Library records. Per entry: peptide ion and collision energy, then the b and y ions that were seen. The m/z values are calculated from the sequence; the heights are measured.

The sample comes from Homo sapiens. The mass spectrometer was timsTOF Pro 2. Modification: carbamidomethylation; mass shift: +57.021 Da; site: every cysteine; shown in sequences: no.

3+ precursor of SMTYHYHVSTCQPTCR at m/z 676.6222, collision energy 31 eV
460.690|1.00 [b7^2]
553.740|0.86 [b9^2]
604.264|0.82 [b10^2]
533.250|0.79 [y4]
461.697|0.75 [y7^2]
684.279|0.68 [b11^2]
905.393|0.64 [y14^2]
748.308|0.59 [b12^2]
704.808|0.55 [y11^2]
773.338|0.55 [y12^2]
620.250|0.55 [b5]
854.870|0.54 [y13^2]
554.747|0.53 [y9^2]
1009.419|0.47 [y8]
1245.546|0.44 [y10]
1019.440|0.41 [b8]
821.339|0.40 [y6]
922.387|0.39 [y7]
510.224|0.38 [b8^2]
1108.487|0.38 [y9]
320.127|0.37 [b3]
483.191|0.32 [b4]
783.313|0.32 [b6]
335.150|0.30 [y2]
661.309|0.25 [y5]
920.372|0.14 [b7]
623.277|0.07 [y10^2]

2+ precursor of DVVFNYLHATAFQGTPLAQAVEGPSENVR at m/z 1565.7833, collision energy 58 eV
986.490|1.00 [y9]
1059.526|0.71 [b9]
758.379|0.31 [y7]
1567.807|0.31 [y15]
988.489|0.30 [b8]
1185.586|0.19 [y11]
887.422|0.18 [y8]

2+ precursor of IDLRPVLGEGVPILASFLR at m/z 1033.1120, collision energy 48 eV
993.573|1.00 [b9]
1149.663|0.95 [b11]
498.303|0.71 [b4]
706.425|0.63 [y6]
864.530|0.63 [b8]
1050.594|0.50 [b10]